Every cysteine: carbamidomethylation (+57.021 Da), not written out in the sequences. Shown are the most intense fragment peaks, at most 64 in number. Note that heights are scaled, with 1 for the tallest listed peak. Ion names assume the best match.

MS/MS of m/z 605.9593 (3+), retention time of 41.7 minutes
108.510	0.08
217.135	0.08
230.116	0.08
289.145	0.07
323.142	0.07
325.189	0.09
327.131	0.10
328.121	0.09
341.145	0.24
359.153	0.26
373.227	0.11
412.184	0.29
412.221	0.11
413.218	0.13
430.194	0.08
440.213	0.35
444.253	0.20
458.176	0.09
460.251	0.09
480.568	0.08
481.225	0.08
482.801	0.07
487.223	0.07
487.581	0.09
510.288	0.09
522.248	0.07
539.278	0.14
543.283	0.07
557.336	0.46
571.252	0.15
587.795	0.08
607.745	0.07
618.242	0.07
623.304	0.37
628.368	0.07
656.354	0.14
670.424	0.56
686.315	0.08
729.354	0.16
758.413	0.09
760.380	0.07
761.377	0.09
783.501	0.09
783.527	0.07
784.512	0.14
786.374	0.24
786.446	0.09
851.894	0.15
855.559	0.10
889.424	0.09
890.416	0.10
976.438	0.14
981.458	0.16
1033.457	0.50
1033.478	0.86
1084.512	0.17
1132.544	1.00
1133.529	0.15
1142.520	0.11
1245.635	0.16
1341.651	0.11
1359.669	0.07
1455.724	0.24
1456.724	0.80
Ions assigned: 460.25 (y4), 623.30 (y5 +Y), 760.38 (y6 +H), 889.42 (y7 +E), 976.44 (y8 +S), 1033.48 (y9 +G), 1132.54 (y10 +V), 1245.64 (y11 +I), 1359.67 (y12 +N), 1456.72 (y13 +P), 786.37 (y14++ +D), 851.89 (y15++ +M), 571.25 (b5), 1341.65 (y12-H2O), 217.14 (a2), 325.19 (int. PNI), 327.13 (int. DPN), 440.21 (int. DPNI)
Potential peptides:
#1 IMDPNIVGSEHYDVAR - 0.99
Molecular formula: C78H122N22O26S; Error: -3.3 ppm; Explained intensity: 43%; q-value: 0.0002; Protein: ATP synthase F(1) complex subunit beta, mitochondrial (ATP5F1B, P06576); Position in protein: 407-422; Protein's organism: Homo sapiens; Precursor neutral mass: 1814.856 Da; Residues whose order the peaks leave open: D13-R16

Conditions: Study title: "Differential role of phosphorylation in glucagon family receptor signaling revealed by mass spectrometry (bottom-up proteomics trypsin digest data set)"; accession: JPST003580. The sample was obtained from Homo sapiens. Recorded for this sample: strain: FreeStyle 293-F; material: cells; treatment: biotinylated GCGR agonist; dose: 1 µM; time: 10 min. Enzyme used for proteolysis: trypsin.